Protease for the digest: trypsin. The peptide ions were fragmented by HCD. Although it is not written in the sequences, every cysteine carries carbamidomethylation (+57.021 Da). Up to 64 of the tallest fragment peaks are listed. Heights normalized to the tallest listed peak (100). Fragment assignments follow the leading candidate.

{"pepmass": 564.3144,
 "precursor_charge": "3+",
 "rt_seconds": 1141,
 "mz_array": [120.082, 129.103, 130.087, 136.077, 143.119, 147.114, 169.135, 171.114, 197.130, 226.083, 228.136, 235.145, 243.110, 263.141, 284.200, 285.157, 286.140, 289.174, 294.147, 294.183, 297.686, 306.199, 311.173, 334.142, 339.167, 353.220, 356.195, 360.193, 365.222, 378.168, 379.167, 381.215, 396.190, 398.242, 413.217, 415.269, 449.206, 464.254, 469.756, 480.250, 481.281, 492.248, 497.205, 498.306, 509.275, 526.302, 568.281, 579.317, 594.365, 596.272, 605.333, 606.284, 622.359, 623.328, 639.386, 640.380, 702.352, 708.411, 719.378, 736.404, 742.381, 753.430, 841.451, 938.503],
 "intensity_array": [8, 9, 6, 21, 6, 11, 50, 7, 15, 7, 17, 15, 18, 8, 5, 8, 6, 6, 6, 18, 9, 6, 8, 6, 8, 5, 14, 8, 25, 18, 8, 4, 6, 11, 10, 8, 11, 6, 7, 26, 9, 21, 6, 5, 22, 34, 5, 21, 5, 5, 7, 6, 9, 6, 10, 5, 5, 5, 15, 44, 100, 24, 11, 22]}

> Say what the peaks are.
{"147.114": "y1", "294.183": "y2", "365.222": "y3", "480.250": "y4", "579.317": "y5", "742.381": "y6", "841.451": "y7", "938.503": "y8", "469.756": "y8++", "171.114": "b2", "284.200": "b3", "398.242": "b4", "526.302": "b5", "639.386": "b6", "753.430": "b7", "129.103": "y1-H2O", "130.087": "y1-NH3", "381.215": "b4-NH3", "509.275": "b5-NH3", "622.359": "b6-NH3", "736.404": "b7-NH3", "143.119": "a2", "498.306": "a5", "169.135": "internal PV-CO", "197.130": "internal PV", "228.136": "internal IN", "235.145": "internal VY-CO", "243.110": "internal NQ", "263.141": "internal VY", "285.157": "internal GIN", "286.140": "internal VDA", "311.173": "internal NPV", "334.142": "internal DAF", "356.195": "internal INQ", "360.193": "internal PVY", "378.168": "internal YVD", "413.217": "internal GINQ", "449.206": "internal YVDA", "120.082": "immonium F", "136.077": "immonium Y"}

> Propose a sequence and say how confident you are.
LGINQINPVYVDAFK
Estimated probability: 99%
Also possible: none in contention

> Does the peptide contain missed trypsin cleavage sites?
Zero.

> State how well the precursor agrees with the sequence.
That is an error of +7.3 ppm, since the calculated m/z is 564.3103.